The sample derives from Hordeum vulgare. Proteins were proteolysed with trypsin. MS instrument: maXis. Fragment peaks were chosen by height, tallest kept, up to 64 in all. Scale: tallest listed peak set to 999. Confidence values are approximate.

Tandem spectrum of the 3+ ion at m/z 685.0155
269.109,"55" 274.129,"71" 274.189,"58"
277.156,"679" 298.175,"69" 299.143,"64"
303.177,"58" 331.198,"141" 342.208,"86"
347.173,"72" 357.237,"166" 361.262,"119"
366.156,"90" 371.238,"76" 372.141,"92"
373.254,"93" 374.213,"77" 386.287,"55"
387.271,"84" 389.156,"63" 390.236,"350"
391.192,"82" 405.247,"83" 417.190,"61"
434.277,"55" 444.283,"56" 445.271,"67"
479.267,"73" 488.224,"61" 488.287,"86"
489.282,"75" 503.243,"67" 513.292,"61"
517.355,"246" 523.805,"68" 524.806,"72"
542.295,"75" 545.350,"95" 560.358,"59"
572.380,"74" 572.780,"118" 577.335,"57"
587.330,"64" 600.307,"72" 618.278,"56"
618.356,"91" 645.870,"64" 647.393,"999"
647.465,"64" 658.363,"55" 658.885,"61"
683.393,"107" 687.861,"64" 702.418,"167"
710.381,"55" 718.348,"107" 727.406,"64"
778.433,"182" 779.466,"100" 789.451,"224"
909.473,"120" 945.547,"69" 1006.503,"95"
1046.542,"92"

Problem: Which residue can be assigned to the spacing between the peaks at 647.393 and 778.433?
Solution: With a residue mass of 131.040, methionine (M) matches the gap of 131.040.

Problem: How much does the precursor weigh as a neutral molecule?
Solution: 2052.025 Da; that is (m/z − 1.00728) times 3.

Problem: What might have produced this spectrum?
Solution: LYILDHHDHMMPYLVR
Confidence: 99%

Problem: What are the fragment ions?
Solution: y2 = 274.19, y3 = 387.27, y5 = 647.39, y6 = 778.43, y7 = 909.47, y8 = 1046.54, y11^2 = 718.35, b2 = 277.16, b3 = 390.24, b5 = 618.36, b9^2 = 572.78, internal PYL = 374.21, internal ILDH = 479.27, internal LDHH = 503.24

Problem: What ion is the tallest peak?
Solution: m/z 647.393 is assigned as y5, that is, the last 5 residues (PYLVR), charge 1+.

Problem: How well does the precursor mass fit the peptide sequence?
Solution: Theoretical m/z 685.0097; mass error +8.4 ppm.

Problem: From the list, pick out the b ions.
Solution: b2, b3, b5 and b9.

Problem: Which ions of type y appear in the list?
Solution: y2, y3, y5, y6, y7, y8 and y11.